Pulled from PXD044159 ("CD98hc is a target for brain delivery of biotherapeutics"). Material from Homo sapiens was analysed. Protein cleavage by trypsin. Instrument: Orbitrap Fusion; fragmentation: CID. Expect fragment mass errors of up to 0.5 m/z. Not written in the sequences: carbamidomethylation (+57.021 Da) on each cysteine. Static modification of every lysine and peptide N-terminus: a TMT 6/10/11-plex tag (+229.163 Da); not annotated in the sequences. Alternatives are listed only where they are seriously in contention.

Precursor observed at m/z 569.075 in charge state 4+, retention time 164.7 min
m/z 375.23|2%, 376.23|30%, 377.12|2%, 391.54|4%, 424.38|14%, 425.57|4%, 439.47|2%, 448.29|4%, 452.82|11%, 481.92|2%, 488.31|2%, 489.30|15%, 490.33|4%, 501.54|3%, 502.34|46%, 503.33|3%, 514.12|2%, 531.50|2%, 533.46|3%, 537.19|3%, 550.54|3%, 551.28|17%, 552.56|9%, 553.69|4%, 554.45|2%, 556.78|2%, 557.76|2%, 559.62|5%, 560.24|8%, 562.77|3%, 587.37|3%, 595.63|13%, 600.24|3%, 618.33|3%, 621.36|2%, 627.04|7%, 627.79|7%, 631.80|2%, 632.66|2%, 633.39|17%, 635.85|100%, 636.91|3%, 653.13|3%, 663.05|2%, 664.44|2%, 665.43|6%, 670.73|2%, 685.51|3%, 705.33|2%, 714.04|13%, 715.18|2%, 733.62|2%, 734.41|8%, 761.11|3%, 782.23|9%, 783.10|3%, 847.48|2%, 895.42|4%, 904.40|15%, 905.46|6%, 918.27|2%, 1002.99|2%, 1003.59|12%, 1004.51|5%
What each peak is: 376.23 y1, 489.30 y2, 618.33 y3, 587.37 y9++, 635.85 y10++, 685.51 y11++, 714.04 y12++, 734.41 b4, 847.48 b5, 424.38 b5++, 904.40 b6, 452.82 b6++, 1003.59 b7, 502.34 b7++, 551.28 b8++, 488.31 b2-H2O, 377.12 y1 iso1, 490.33 y2 iso1, 905.46 b6 iso1, 1004.51 b7 iso1
What it could be:
- LYDILGVPPGASENELK, probability 99%
PTMs: only the fixed ones | Chemical formula: C98[13C]8H171N21[15N]2O31 | Theoretical neutral mass: 2272.2720 Da | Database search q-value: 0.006 | Precursor neutral mass: 2272.271 Da